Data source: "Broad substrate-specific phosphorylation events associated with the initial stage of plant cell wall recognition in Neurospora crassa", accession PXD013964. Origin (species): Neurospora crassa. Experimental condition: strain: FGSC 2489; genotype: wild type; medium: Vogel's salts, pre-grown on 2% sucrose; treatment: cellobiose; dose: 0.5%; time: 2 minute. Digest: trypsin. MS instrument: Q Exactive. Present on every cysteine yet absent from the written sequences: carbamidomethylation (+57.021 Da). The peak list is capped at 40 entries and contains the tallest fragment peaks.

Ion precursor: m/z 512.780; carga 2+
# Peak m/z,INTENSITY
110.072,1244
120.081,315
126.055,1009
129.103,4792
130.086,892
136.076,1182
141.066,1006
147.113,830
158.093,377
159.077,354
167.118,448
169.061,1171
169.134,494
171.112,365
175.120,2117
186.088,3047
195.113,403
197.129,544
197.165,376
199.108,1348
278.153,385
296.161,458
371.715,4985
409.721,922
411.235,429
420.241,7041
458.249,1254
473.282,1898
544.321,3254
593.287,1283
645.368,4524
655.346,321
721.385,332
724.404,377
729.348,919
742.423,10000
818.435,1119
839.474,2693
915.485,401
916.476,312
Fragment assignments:
175.120,y1
473.282,y4
544.321,y5
645.368,y6
742.423,y7
371.715,y7^2
839.474,y8
420.241,y8^2
186.088,b2
724.404,y7-18
411.235,y8-18^2
169.061,b2-17
158.093,a2
167.118,internal PP-28
171.112,internal PT-28
195.113,internal PP
199.108,internal PT
278.153,internal PPT-18
296.161,internal PPT
Proposed peptide: ANPPTAGQIR
Match confidence: very strong
Modifications: none
Chemical formula: C43H73N15O14
Theoretical neutral mass: 1023.5461 Da
Matched intensity: 69%
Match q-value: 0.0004
Protein's organism: Neurospora crassa
Measured neutral mass: 1023.545 Da
Order not shown by the fragments: A1-N2, G7-I9